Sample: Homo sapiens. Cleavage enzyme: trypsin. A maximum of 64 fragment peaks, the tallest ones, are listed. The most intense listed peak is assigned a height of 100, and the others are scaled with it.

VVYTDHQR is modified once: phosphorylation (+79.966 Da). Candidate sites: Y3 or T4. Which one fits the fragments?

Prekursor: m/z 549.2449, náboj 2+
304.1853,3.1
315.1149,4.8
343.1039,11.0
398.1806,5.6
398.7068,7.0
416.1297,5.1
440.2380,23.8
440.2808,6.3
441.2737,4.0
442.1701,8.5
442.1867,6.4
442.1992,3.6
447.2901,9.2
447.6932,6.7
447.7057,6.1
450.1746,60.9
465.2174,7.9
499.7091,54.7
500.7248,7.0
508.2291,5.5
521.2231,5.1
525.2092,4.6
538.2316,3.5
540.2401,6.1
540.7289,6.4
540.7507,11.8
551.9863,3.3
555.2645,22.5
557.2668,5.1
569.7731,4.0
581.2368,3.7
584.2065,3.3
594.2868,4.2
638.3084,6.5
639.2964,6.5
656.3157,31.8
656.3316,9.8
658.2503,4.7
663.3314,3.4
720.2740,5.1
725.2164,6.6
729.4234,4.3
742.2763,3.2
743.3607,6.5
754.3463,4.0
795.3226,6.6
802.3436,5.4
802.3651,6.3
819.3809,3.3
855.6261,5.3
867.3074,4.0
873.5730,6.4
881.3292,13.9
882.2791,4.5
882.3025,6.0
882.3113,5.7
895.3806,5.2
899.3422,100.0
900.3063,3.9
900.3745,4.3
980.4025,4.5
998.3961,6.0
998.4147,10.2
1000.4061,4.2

b3 at 442.1701 and y5 at 656.3157 will fit Y3 but will not fit T4. The peptide is VVY[+79.9663]TDHQR, with the modification on Y3.

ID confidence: almost certain
Fragment annotation: 343.10 -> internal VY[+79.9663]; 440.24 -> y3; 442.17 -> b3; 450.17 -> y6++; 499.71 -> y7++; 525.21 -> b4-H2O; 540.24 -> p-H2O++; 540.73 -> p-NH3++; 555.26 -> y4; 638.31 -> y5-H2O; 656.32 -> y5; 658.25 -> b5; 881.33 -> y6-H2O; 882.31 -> y6-NH3; 899.34 -> y6; 980.40 -> y7-H2O; 998.41 -> y7